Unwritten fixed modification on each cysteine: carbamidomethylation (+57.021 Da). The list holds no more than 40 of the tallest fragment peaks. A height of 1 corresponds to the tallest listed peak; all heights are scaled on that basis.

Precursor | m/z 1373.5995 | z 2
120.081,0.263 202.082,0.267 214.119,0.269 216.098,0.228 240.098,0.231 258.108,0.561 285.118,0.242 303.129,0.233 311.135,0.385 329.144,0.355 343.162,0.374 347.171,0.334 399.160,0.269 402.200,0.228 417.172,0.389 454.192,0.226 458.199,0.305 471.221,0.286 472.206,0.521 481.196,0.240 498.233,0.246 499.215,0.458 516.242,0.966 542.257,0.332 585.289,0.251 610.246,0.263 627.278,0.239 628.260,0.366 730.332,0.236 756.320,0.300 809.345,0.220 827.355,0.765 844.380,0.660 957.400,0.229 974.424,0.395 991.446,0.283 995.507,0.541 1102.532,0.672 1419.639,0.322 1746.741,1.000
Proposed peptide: DVQELCLAAPDDMGEPENTVNCLR
Estimated probability: 90%
Modified residues: only the fixed ones; Matched intensity: 23%; Bond coverage: 6 of 23; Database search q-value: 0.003; Measured neutral mass: 2745.184 Da; Order not shown by the fragments: D1-Q3, C6-A9, P10-D12, M13-E15, P16-R24
Ions assigned: [(1746.741, "y15"), (1102.532, "y9"), (472.206, "b4"), (343.162, "b3"), (1419.639, "y12"), (585.289, "b5"), (454.192, "b4-H2O")]

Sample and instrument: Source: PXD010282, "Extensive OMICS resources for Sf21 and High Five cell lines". Organisms in this study: Spodoptera frugiperda and Trichoplusia ni. Sample conditions: strain: Sf21; material: cells; extract: tryptic peptides, high pH reversed-phase prefractionated; method: MaxQuant Andromeda peak list, HCD FTMS. The proteins had been digested by trypsin. Peaks come from MaxQuant's processed lists, in which most multiply charged fragments are given as 1+.